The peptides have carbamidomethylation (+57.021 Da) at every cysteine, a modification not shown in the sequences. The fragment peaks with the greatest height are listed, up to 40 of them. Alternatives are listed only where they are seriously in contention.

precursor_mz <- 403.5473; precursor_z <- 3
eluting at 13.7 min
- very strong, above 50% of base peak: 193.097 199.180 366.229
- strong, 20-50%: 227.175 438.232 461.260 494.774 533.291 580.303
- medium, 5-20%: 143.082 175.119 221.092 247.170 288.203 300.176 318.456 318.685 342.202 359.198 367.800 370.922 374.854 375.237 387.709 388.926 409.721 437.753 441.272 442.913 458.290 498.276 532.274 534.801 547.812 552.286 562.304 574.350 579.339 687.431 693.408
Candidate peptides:
1. GYLTK[GG]EDLR	99%
Calculated mass: 1207.6197 Da
Error: +0.3 ppm
Backbone bonds with an ion: 6 of 8
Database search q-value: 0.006
Protein match: Protein S100-A10 (S100A10, P60903)
Order not fixed by the main ion series: G1-Y2, E6-D7
Fragment matches:
  175.119 y1
  193.097 a2
  221.092 b2
  288.203 y2
  387.709 y5 2+
  438.232 y6 2+
  494.774 y7 2+
  532.274 y4

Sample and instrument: Biological source: Homo sapiens. The study develops proteome birthdating, which barcodes proteins by their time of synthesis with NeuCode isotopic lysine labels, to measure turnover and the age distribution of ubiquitinated proteins in human cells. These two runs are vehicle (DMSO) treated replicates. enzyme=trypsin. Mass spectrometer Orbitrap Fusion Lumos, fragmentation HCD.